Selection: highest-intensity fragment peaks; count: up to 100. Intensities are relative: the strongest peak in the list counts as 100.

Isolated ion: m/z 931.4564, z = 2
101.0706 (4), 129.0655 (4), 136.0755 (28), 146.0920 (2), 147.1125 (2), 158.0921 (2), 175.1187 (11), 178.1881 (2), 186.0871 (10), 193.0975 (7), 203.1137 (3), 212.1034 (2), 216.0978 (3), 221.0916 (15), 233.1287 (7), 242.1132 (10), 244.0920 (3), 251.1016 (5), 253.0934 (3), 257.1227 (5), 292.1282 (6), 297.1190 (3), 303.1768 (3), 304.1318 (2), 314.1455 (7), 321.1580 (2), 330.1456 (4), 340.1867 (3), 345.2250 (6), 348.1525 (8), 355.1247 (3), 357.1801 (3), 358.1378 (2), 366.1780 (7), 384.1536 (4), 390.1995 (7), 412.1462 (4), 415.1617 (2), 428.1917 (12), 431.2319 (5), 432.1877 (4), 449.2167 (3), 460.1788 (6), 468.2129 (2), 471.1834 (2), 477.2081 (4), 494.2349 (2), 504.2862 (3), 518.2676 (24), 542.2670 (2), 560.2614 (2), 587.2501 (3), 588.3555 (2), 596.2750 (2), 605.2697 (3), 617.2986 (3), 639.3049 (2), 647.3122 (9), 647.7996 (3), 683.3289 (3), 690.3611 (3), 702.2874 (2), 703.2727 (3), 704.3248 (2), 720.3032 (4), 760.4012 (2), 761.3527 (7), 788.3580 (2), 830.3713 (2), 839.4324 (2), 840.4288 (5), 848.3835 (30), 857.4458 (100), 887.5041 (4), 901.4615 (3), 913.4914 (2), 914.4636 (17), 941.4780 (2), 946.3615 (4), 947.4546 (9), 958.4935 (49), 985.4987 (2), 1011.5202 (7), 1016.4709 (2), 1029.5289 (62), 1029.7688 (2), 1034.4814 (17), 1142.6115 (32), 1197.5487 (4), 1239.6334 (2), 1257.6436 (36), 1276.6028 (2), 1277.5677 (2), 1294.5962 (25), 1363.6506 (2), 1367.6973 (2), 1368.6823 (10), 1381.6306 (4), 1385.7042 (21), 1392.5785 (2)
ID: YGAGQQDLATPLESGAGAR
Confidence in the match: confident
Formula: C78H124N24O29
Monoisotopic mass: 1860.8966 Da
Matched intensity: 63%
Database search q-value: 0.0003
Order not shown by the fragments: Y1-G2, G4-Q5, G15-A16, G17-A18
What each peak is: y1 = 175.1187, y3 = 303.1768, y5 = 431.2319, y6 = 518.2676, y7 = 647.3122, y8 = 760.4012, y9 = 857.4458, y10 = 958.4935, y11 = 1029.5289, y12 = 1142.6115, y13 = 1257.6436, y14 = 1385.7042, b2 = 221.0916, b3 = 292.1282, b5 = 477.2081, b6 = 605.2697, y1-NH3 = 158.0921, y9-H2O = 839.4324, y11-H2O = 1011.5202, y13-H2O = 1239.6334, y14-H2O = 1367.6973, y14-NH3 = 1368.6823, b5-NH3 = 460.1788, b6-H2O = 587.2501, b7-H2O = 702.2874, b7-NH3 = 703.2727, a2 = 193.0975, a5 = 449.2167, int GA = 129.0655, int GQ = 186.0871, int SGA = 216.0978, int QD = 244.0920, int QQ = 257.1227, int GQQ = 314.1455, int PLE = 340.1867, Imm-Q = 101.0706, Imm-Y = 136.0755

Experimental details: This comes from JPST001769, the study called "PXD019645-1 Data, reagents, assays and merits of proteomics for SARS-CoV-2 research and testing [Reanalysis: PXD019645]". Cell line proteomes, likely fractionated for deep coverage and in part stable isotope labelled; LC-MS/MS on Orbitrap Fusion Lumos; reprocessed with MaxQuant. The protease used was trypsin. The mass spectrometer was Orbitrap Fusion Lumos.